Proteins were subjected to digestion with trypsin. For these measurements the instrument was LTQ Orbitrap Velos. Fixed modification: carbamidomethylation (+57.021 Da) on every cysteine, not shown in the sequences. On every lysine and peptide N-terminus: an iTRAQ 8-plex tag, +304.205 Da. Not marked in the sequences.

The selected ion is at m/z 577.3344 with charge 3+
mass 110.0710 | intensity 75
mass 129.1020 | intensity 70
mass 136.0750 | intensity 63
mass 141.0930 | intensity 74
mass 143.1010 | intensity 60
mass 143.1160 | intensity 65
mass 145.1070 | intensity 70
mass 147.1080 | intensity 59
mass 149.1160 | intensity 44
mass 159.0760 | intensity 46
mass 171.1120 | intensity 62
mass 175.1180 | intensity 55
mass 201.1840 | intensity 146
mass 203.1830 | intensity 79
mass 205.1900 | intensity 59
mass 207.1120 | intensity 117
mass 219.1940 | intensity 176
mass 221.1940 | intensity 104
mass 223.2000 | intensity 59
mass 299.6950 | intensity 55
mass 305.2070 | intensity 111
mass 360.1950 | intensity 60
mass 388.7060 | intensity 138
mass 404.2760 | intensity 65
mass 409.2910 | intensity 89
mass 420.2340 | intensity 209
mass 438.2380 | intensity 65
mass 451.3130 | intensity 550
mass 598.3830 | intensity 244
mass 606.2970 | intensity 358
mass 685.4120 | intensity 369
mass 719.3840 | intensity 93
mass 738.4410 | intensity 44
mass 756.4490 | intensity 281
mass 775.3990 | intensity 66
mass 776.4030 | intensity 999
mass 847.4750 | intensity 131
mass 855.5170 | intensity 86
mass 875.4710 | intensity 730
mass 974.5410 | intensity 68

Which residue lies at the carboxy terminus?
Lysine [K].

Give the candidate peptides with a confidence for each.
N(deam)GEIGVVASFK
Conf.: confident, 99%
Alternative assignments: none

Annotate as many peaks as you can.
143.1160 [int. IG-CO] | 159.0760 [int. AS] | 171.1120 [int. IG] | 299.6950 [y2^2] | 420.2340 [b1] | 451.3130 [y1] | 598.3830 [y2] | 606.2970 [b3] | 685.4120 [y3] | 719.3840 [b4] | 738.4410 [y4-H2O] | 756.4490 [y4] | 776.4030 [b5] | 847.4750 [a6] | 855.5170 [y5] | 875.4710 [b6] | 974.5410 [b7]

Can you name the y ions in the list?
y1, y2, y3, y4 and y5.

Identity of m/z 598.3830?
Peak at m/z 598.3830, assigned y2: the last 2 residues (FK), charge 1+.